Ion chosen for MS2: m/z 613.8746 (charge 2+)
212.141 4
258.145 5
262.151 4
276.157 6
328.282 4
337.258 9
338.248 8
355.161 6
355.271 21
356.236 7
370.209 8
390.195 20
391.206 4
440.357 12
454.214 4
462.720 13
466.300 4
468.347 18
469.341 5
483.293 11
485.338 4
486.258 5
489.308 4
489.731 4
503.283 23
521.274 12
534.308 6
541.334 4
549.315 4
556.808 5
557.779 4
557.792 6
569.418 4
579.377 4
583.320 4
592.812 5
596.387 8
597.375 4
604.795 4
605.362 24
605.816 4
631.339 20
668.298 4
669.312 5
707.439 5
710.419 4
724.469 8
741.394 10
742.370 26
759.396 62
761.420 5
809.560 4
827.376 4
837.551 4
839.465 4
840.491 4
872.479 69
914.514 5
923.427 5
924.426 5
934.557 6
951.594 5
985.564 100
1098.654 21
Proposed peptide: KILIQQLNEK, near certain, 99%
PTMs: none
Neutral mass: 1225.735 Da
Peak annotations: 258.145 = y2-H2O, 276.157 = y2, 337.258 = b3-H2O, 355.271 = b3, 370.209 = internal IQQ, 390.195 = y3, 483.293 = internal LIQQ, 486.258 = y4-NH3, 503.283 = y4, 605.362 = precursor-NH3++, 631.339 = y5, 707.439 = b6-NH3, 724.469 = b6, 742.370 = y6-NH3, 759.396 = y6, 809.560 = a7, 837.551 = b7, 872.479 = y7, 951.594 = b8, 985.564 = y8, 1098.654 = y9

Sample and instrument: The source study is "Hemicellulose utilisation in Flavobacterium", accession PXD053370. The biological material was derived from Flavobacterium sp. F52. Proteins were proteolysed with trypsin. Data acquired on Orbitrap Fusion.